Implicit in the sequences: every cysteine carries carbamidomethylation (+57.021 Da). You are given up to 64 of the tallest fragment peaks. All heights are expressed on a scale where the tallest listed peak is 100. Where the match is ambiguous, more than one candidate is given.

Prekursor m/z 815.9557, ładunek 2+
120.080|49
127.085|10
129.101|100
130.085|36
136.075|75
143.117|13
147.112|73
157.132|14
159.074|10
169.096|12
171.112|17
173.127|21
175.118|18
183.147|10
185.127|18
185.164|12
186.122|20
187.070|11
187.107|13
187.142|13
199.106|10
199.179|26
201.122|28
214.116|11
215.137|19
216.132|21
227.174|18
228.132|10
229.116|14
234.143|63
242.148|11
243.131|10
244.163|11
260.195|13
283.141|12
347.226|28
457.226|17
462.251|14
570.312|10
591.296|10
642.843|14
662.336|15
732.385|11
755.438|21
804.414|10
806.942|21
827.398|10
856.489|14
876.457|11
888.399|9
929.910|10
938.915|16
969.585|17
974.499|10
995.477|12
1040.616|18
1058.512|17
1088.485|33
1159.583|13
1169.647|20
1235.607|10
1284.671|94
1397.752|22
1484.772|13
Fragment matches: {"y1 +K": 147.112, "y2 +S": 234.143, "y3 +L": 347.226, "y4 +D": 462.251, "y5 +E": 591.296, "y6 +A": 662.336, "y8 +TL": 876.457, "b2 +IL": 227.174, "b7": 755.438, "b8 +T": 856.489, "b10 +LA": 1040.616, "b11 +E": 1169.647, "b12 +D": 1284.671, "b12^2": 642.843, "b13 +L": 1397.752, "b14 +S": 1484.772, "y1-H2O": 129.101, "y1-NH3": 130.085, "y2-H2O": 216.132, "a2": 199.179, "p-H2O^2": 806.942, "LA-CO internal": 157.132, "SA internal": 159.074, "LS-CO internal": 173.127, "LA internal": 185.127, "TL-CO internal": 187.142, "LS internal": 201.122, "TL internal": 215.137, "DL internal": 229.116}
Plausible peptides:
- ILSARVN[+0.9840]TLAEDLSK: 0.95
Formula: C70H123N19O25 | Calculated mass: 1629.8938 Da | Neutral mass: 1629.897 Da | Order not shown by the fragments: S3-N7

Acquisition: Digestion: trypsin. Setup: Q Exactive Plus, HCD.